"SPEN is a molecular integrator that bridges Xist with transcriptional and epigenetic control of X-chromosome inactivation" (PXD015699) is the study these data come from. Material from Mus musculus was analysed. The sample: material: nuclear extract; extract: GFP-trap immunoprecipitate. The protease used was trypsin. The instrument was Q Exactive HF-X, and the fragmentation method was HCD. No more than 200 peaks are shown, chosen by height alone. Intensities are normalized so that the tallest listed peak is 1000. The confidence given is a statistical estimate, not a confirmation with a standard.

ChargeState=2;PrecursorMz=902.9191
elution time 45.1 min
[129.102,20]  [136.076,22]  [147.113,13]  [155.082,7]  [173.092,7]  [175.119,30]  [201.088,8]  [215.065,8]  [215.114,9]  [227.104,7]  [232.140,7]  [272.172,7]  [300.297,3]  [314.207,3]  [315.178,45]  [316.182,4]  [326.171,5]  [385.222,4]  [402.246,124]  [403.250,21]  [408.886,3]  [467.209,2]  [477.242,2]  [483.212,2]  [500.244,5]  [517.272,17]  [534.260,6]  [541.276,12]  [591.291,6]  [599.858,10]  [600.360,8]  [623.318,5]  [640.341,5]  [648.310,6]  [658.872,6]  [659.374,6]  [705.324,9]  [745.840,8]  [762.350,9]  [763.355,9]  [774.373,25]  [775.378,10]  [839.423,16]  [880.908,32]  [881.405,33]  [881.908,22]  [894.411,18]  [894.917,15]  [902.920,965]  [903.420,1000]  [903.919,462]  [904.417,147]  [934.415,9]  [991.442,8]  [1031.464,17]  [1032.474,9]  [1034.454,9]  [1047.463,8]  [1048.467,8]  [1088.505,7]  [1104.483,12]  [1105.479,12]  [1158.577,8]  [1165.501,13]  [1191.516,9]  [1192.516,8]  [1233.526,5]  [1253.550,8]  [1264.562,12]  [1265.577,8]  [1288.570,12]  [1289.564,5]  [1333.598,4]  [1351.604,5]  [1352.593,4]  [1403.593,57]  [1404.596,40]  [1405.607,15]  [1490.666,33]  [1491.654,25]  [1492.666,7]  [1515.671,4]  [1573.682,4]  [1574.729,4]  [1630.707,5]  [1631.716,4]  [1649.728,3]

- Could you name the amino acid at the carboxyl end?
  Residue: arginine (R).

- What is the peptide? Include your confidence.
  TGRPEVMMEGAEDGLGR
Est. probability: 99%

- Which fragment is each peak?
  int. AE-CO 173.092, y1 175.119, int. AE 201.088, y2-NH3 215.114, int. PE 227.104, y2 232.140, b3 315.178, b3 13C 316.182, int. PEV 326.171, y4-NH3 385.222, y4 402.246, y4 13C 403.250, y5-NH3 500.244, y5 517.272, b5 541.276, b6-NH3 623.318, b6 640.341, y14^2 745.840, y8 774.373, y8 13C 775.378, parent-NH3^2 894.411, parent-NH3^2 13C 894.917, parent^2 902.920, parent^2 13C 903.420, parent^2 13C2 903.919, parent^2 13C3 904.417, b9 1031.464, b9 13C 1032.474, y10 1034.454, b10 1088.505, y11 1165.501, y12 1264.562, b12 1288.570, b12 13C 1289.564, b13 1403.593, b13 13C 1404.596, b13 13C2 1405.607, y14 1490.666, b15 1573.682, b16 1630.707, b16 13C 1631.716